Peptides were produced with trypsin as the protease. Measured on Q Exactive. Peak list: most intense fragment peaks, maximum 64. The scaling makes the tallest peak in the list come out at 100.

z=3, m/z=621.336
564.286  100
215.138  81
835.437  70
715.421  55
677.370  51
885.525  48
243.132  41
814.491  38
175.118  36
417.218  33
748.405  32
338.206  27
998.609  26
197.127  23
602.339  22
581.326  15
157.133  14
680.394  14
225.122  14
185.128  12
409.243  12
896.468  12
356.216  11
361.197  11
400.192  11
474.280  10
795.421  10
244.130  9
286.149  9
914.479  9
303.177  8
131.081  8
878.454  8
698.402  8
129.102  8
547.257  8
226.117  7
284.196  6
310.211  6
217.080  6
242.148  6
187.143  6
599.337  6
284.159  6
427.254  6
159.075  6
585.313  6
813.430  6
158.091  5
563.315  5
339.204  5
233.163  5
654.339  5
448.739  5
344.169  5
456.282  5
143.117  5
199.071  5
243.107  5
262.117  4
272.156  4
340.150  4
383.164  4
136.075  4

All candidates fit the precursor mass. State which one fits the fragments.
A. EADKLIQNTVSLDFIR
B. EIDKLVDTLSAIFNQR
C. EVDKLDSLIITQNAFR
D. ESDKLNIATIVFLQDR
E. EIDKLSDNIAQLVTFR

Answer: B
Matched fragment ions of the b and y series: 1 for A, 12 for B, 2 for C, 3 for D and 4 for E.

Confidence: secure
Fragment annotation: 175.118 y1, 303.177 y2, 417.218 y3, 564.286 y4, 677.370 y5, 748.405 y6, 835.437 y7, 243.132 b2, 599.337 b5, 698.402 b6, 813.430 b7, 914.479 b8, 158.091 y1-17, 286.149 y2-17, 400.192 y3-17, 547.257 y4-17, 225.122 b2-18, 340.150 b3-18, 581.326 b5-18, 680.394 b6-18, 795.421 b7-18, 896.468 b8-18, 448.739 b8-18^2+, 215.138 a2, 131.081 internal SA-28, 157.133 internal AI-28, 159.075 internal SA, 185.128 internal AI, 199.071 internal DT-18, 217.080 internal DT, 243.107 internal NQ, 244.130 internal DK, 262.117 internal FN, 272.156 internal LSA, 456.282 internal DKLV
Probably mixed in: ELLAVLQLWR (2+, m/z 620.87): 356.216 b3, 361.197 y2, 427.254 b4, 474.280 y3, 602.339 y4, 715.421 y5, 814.491 y6, 885.525 y7, 998.609 y8